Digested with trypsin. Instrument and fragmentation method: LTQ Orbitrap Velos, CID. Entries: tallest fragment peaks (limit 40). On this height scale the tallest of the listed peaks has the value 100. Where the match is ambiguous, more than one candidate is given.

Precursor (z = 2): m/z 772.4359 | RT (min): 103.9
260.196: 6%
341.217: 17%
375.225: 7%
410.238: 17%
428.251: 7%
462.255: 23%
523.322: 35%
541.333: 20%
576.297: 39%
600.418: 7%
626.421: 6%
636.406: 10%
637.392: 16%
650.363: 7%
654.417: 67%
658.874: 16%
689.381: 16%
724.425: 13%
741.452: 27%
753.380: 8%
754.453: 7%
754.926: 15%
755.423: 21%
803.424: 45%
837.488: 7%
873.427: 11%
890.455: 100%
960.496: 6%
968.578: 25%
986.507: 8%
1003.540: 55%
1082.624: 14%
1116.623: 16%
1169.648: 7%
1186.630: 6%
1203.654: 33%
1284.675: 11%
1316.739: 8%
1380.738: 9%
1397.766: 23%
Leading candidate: NLLSLISNLNSDIK
Posterior probability: 99%
Molecular formula: C67H118N18O23; Calculated mass: 1542.8617 Da; Precursor mass error: -2.9 ppm; Cleavages seen: 12 of 13; Measured neutral mass: 1542.857 Da; Stretches of unproven order: N1-L2
Annotation: y2 260.196, b3 341.217, y3 375.225, b4-H2O 410.238, b4 428.251, y4 462.255, b5-H2O 523.322, b5 541.333, y5 576.297, a6 626.421, b6-H2O 636.406, b6-NH3 637.392, y12-NH3++ 650.363, b6 654.417, y12++ 658.874, y6 689.381, b7-NH3 724.425, b7 741.452, y7 803.424, b8-H2O 837.488, y8-NH3 873.427, y8 890.455, b9 968.578, y9-NH3 986.507, y9 1003.540, b10 1082.624, y10 1116.623, b11 1169.648, y11-NH3 1186.630, y11 1203.654, b12 1284.675, y12 1316.739, b13-NH3 1380.738, b13 1397.766